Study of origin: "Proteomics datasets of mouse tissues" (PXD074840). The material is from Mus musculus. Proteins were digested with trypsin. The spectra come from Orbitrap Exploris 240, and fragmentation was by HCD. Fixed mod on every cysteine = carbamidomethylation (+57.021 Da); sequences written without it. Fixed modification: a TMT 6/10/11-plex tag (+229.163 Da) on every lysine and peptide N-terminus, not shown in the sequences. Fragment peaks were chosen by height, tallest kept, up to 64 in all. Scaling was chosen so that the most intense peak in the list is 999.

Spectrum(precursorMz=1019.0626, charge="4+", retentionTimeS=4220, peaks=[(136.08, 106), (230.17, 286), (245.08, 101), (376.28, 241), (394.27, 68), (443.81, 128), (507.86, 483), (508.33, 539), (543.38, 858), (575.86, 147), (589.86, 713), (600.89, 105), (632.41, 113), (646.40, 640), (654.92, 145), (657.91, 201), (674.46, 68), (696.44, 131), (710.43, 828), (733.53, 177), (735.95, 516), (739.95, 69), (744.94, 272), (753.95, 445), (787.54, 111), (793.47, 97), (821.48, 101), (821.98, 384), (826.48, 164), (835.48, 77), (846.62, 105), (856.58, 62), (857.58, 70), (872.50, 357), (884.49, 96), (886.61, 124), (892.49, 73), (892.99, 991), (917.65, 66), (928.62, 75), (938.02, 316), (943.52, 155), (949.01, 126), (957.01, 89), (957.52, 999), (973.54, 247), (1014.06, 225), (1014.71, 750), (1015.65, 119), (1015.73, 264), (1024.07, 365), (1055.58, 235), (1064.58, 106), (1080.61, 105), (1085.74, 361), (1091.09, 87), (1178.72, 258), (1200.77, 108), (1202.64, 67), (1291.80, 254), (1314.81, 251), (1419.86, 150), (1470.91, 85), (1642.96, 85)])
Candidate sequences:
1) SKIVEYLQSYDEITAMTGDGVNDAPALKK (99%)
Mods: only the fixed ones | Theoretical neutral mass: 4072.2214 Da | Error: -0.0 ppm | Intensity explained: 91% | Cleavages seen: 26 of 28 | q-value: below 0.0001 | Organism: Mus musculus | Measured neutral mass: 4072.221 Da | Order taken from the database: S1-K2, G20-V21
Assignments: Imm-Y at 136.08, intact tag at 230.17, internal DE at 245.08, y1 at 376.28, b3++ at 394.27, b4++ at 443.81, y5++ at 507.86, b5++ at 508.33, y6++ at 543.38, b6++ at 589.86, y7++ at 600.89, b7++ at 646.40, y8++ at 657.91, b2 at 674.46, b8++ at 710.43, y2 at 733.53, y10++ at 735.95, b9-H2O++ at 744.94, b9++ at 753.95, b3 at 787.54, y11++ at 793.47, y12++ at 821.98, b10-H2O++ at 826.48, b10++ at 835.48, y3 at 846.62, y13++ at 872.50, b11-NH3++ at 884.49, b4 at 886.61, b11++ at 892.99, y4 at 917.65, y14++ at 938.02, b12-NH3++ at 949.01, b12++ at 957.52, y15++ at 973.54, b13++ at 1014.06, y5 at 1014.71, b5 at 1015.65, y16++ at 1024.07, b14-H2O++ at 1055.58, b14++ at 1064.58, y17++ at 1080.61, y6 at 1085.74, b15-H2O++ at 1091.09, b6 at 1178.72, y7 at 1200.77, y19++ at 1202.64, b7 at 1291.80, y8 at 1314.81, b8 at 1419.86, y10 at 1470.91, y12 at 1642.96